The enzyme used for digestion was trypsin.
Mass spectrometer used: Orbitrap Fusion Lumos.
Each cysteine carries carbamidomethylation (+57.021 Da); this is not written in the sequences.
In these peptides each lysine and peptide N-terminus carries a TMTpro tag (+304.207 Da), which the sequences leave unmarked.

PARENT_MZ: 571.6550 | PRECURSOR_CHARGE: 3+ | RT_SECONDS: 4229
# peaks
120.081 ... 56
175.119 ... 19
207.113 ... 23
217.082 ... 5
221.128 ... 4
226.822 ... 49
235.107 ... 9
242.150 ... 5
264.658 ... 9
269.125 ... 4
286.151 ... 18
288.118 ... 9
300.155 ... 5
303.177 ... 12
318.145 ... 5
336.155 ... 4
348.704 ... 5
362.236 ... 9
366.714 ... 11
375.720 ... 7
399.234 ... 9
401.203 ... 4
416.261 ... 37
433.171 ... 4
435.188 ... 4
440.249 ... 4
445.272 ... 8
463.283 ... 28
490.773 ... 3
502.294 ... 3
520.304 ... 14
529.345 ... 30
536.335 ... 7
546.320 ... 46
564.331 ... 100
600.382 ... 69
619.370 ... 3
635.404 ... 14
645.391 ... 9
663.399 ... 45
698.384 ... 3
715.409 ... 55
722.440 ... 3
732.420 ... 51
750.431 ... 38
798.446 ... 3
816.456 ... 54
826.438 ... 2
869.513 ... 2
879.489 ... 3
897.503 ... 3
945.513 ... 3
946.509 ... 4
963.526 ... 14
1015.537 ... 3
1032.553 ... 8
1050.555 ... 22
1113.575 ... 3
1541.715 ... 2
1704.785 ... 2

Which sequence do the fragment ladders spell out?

Neutral precursor mass: 1711.943 Da, from m/z 571.6550 at charge 3+.

y series (read from the C-terminus; start 19.018, water plus a proton):
y1 175.119: +156.101 = R
y2 303.177: +128.058 = Q
y3 416.261: +113.084 = L/I
y4 529.345: +113.084 = L/I
y5 600.382: +71.037 = A
y6 715.409: +115.027 = D
y7 816.456: +101.047 = T
y8 963.526: +147.070 = F
y9 1050.555: +87.029 = S
From the last y ion to the whole peptide (MH+): 662.40 = a stretch that the mass alone does not identify

b series, reading in from the N-terminus, initial value a proton (1.007):
b1 362.236: +361.229 = G with the terminal +304.21
b2 463.283: +101.047 = T
b3 564.331: +101.048 = T
b4 663.399: +99.068 = V
b5 750.431: +87.032 = S
b6 897.503: +147.072 = F
b8 1113.575: +216.072 = maybe D + T, or E + S; order not shown

Peptide matched to the spectrum: GTTVSFTDAIIQR, computed mass 1711.943 Da. These steps cannot tell L from I.

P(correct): 99%
Matched peaks:
564.331 b3
600.382 y5
120.081 imm. F
715.409 y6
816.456 y7
732.420 b5-H2O
546.320 b3-H2O
663.399 b4
750.431 b5
416.261 y3
529.345 y4
463.283 b2
207.113 int SF-CO
1050.555 y9
175.119 y1
286.151 y2-NH3
635.404 a4
963.526 y8
303.177 y2
362.236 b1
645.391 b4-H2O
288.118 int TDA
399.234 y3-NH3
235.107 int SF
1032.553 y9-H2O
445.272 b2-H2O
536.335 a3
242.150 int IQ
217.082 int TD
300.155 int DAI
318.145 int SFT-H2O
401.203 int TDAI
336.155 int SFT
435.188 int FTDA
798.446 y7-H2O
1113.575 b8
879.489 b6-H2O
698.384 y6-NH3
722.440 a5
897.503 b6
945.513 y8-H2O